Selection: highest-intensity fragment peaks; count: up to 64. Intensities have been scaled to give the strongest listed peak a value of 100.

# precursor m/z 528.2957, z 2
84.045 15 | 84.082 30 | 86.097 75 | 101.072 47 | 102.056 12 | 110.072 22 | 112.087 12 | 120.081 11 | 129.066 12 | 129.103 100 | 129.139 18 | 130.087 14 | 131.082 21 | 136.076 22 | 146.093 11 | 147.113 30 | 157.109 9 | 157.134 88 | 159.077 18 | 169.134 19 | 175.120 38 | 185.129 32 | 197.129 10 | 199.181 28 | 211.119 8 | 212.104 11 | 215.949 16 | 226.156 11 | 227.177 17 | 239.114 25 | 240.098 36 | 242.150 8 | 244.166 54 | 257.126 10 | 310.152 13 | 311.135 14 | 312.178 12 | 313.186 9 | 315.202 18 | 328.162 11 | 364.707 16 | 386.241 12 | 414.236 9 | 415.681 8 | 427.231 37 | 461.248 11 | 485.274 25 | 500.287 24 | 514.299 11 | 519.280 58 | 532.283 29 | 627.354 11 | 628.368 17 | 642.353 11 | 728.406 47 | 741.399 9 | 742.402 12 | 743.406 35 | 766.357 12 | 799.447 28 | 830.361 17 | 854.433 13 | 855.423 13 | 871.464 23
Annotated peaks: 147.11 -> y1, 244.17 -> y2, 315.20 -> y3, 386.24 -> y4, 514.30 -> y5, 642.35 -> y6, 743.41 -> y7, 871.46 -> y8, 185.13 -> b2, 313.19 -> b3, 414.24 -> b4, 129.10 -> y1-H2O, 130.09 -> y1-NH3, 226.16 -> y2-H2O, 854.43 -> y8-NH3, 427.23 -> y8-H2O^2+, 157.13 -> a2, 328.16 -> internal QQA, 84.05 -> imm Q-NH3, 84.08 -> imm K-NH3, 86.10 -> imm L/I, 101.07 -> imm Q
Leading candidate: ALQTQQAAPK
Confidence in the match: 0.99
Runners-up: -
Modifications: none; Calculated monoisotopic mass: 1054.5771 Da; Matched intensity: 47%; Bond coverage: 8 of 9; Organism: Ectocarpus siliculosus; Neutral mass: 1054.577 Da

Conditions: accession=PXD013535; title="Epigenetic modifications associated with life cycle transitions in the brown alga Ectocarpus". Source organism: Ectocarpus siliculosus. Recorded for this sample: strain: Ec32; material: histones from isolated nuclei; extract: acid-extracted histones, SDS-PAGE gel band, protease digest. Digestion enzyme: trypsin. For these measurements the instrument was Q Exactive HF-X and fragmentation was done by HCD.